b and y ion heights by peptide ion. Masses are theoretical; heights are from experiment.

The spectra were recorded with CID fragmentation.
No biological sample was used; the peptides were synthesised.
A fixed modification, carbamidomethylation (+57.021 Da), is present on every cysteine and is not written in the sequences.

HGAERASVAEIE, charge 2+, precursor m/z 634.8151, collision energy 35
* 195.09|2 [b2]
* 261.14|6 [y2]
* 355.17|1 [b7^2]
* 395.17|1 [b4]
* 404.71|4 [b8^2]
* 440.23|13 [b9^2]
* 461.22|2 [y4]
* 504.75|100 [b10^2]
* 551.27|2 [b5]
* 561.29|95 [b11^2]
* 622.31|2 [b6]
* 709.34|2 [b7]
* 808.41|11 [b8]
* 874.46|3 [y8]
* 879.44|11 [b9]
* 1003.51|3 [y9]
* 1008.49|28 [b10]
* 1074.54|6 [y10]
* 1121.57|3 [b11]
* 1131.56|11 [y11]

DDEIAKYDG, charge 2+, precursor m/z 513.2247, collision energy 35
* 191.07|3 [y2]
* 231.06|16 [b2]
* 354.13|12 [y3]
* 360.10|43 [b3]
* 398.20|3 [y7^2]
* 455.71|10 [y8^2]
* 473.19|45 [b4]
* 475.71|38 [b8^2]
* 482.22|22 [y4]
* 544.22|19 [b5]
* 553.26|100 [y5]
* 666.35|38 [y6]
* 672.32|9 [b6]
* 795.39|21 [y7]
* 835.38|10 [b7]
* 950.41|2 [b8]

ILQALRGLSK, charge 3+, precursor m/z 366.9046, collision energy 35
* 227.18|11 [b2]
* 355.23|1 [b3]
* 372.74|3 [y7^2]
* 436.77|100 [y8^2]
* 493.31|38 [y9^2]

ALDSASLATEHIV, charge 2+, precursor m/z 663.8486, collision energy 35
* 231.17|4 [y2]
* 300.16|7 [b3]
* 368.23|14 [y3]
* 387.19|6 [b4]
* 458.22|20 [b5]
* 497.27|18 [y4]
* 514.27|1 [y10^2]
* 545.26|15 [b6]
* 548.77|80 [b11^2]
* 571.79|7 [y11^2]
* 598.32|100 [y5]
* 605.31|33 [b12^2]
* 628.33|6 [y12^2]
* 669.36|15 [y6]
* 729.38|43 [b8]
* 782.44|26 [y7]
* 830.43|9 [b9]
* 869.47|73 [y8]
* 940.51|14 [y9]
* 959.47|5 [b10]
* 1027.54|14 [y10]
* 1096.53|41 [b11]
* 1142.57|27 [y11]
* 1209.61|5 [b12]

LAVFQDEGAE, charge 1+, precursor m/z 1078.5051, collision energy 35
* 431.27|1 [b4]
* 520.19|8 [y5]
* 559.32|12 [b5]
* 648.25|20 [y6]
* 674.35|16 [b6]
* 795.32|34 [y7]
* 803.39|26 [b7]
* 860.41|20 [b8]
* 894.38|13 [y8]
* 931.45|100 [b9]
* 965.42|2 [y9]

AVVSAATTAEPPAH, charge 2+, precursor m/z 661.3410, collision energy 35
* 270.18|2 [b3]
* 324.17|3 [y3]
* 357.21|2 [b4]
* 412.20|1 [y8^2]
* 421.22|100 [y4]
* 428.25|3 [b5]
* 483.24|4 [y10^2]
* 499.29|6 [b6]
* 526.75|1 [y11^2]
* 550.26|23 [y5]
* 576.29|5 [y12^2]
* 600.34|6 [b7]
* 621.30|17 [y6]
* 625.82|6 [y13^2]
* 701.38|5 [b8]
* 722.35|10 [y7]
* 772.42|9 [b9]
* 823.39|12 [y8]
* 894.43|9 [y9]
* 901.46|73 [b10]
* 965.47|1 [y10]
* 1052.50|2 [y11]

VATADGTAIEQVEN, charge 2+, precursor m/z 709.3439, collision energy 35
* 262.10|8 [y2]
* 272.16|7 [b3]
* 343.20|5 [b4]
* 361.17|10 [y3]
* 458.22|8 [b5]
* 489.23|17 [y4]
* 515.25|5 [b6]
* 616.29|30 [b7]
* 618.27|72 [y5]
* 687.33|92 [b8]
* 731.36|25 [y6]
* 800.41|100 [b9]
* 802.39|27 [y7]
* 903.44|3 [y8]
* 929.46|38 [b10]
* 960.46|5 [y9]
* 1057.52|35 [b11]
* 1075.49|8 [y10]
* 1146.53|7 [y11]
* 1156.58|35 [b12]
* 1285.63|12 [b13]

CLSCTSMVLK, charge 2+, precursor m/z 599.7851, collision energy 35
* 260.20|5 [y2]
* 274.12|19 [b2]
* 359.27|4 [y3]
* 361.15|9 [b3]
* 463.23|4 [y8^2]
* 490.31|5 [y4]
* 519.77|2 [y9^2]
* 521.18|3 [b4]
* 577.34|19 [y5]
* 622.23|1 [b5]
* 678.39|12 [y6]
* 709.26|1 [b6]
* 838.42|16 [y7]
* 840.30|2 [b7]
* 925.45|100 [y8]
* 939.37|4 [b8]
* 1052.46|5 [b9]

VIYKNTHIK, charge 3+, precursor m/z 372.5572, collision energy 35
* 147.11|2 [y1]
* 213.16|9 [b2]
* 260.20|2 [y2]
* 428.74|1 [b7^2]
* 452.26|100 [y7^2]
* 485.28|1 [b8^2]
* 508.80|35 [y8^2]
* 612.35|5 [y5]